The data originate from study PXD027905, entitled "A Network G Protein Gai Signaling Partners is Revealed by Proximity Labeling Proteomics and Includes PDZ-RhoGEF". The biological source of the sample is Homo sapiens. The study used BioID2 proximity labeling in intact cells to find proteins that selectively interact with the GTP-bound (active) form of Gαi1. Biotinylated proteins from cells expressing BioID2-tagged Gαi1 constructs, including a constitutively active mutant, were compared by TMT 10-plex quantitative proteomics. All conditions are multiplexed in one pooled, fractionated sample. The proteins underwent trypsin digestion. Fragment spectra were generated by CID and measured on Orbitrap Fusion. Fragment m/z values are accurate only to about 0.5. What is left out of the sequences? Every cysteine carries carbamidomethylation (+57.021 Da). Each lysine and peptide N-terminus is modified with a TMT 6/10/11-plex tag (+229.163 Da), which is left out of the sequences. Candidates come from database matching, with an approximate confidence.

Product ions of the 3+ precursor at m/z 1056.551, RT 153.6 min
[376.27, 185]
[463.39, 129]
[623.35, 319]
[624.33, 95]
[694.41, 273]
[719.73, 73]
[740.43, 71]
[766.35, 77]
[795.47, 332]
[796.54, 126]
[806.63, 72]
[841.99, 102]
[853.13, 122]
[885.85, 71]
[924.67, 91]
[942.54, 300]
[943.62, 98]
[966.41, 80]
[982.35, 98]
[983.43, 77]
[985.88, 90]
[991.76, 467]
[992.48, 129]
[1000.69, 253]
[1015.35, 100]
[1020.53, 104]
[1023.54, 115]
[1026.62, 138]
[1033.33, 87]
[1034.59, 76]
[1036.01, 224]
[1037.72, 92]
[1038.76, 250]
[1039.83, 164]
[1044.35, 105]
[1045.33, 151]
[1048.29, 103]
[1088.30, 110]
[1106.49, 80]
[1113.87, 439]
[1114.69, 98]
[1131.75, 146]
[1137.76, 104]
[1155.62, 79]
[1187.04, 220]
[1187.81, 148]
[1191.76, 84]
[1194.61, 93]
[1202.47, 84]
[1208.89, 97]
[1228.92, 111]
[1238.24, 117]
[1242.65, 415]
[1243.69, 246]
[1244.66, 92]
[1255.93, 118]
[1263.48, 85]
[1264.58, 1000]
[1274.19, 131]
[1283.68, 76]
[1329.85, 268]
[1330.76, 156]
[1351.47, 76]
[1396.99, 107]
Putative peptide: FDVFEDFISPTTAAQTLLFTACSK (0.90)
PTMs: only the fixed ones | Formula: C140[13C]8H225N29[15N]2O43S | From protein: Importin-7 (IPO7, O95373) | Residues: 380-403 | Taxon: Homo sapiens | Order taken from the database: F1-F7, S9-A14, Q15-T16
Ion assignments:
376.27	y1
463.39	y2
623.35	y3
624.33	y3 iso1
694.41	y4
795.47	y5
796.54	y5 iso1
885.85	b14++
942.54	y6
943.62	y6 iso1
991.76	b16-H2O++
1000.69	b16++
1020.53	y17++
1048.29	b17-H2O++
1113.87	b18++
1187.04	b19++
1242.65	b8
1243.69	b8 iso1
1264.58	b21-H2O++
1329.85	b9 or y22-H2O++
1396.99	b23++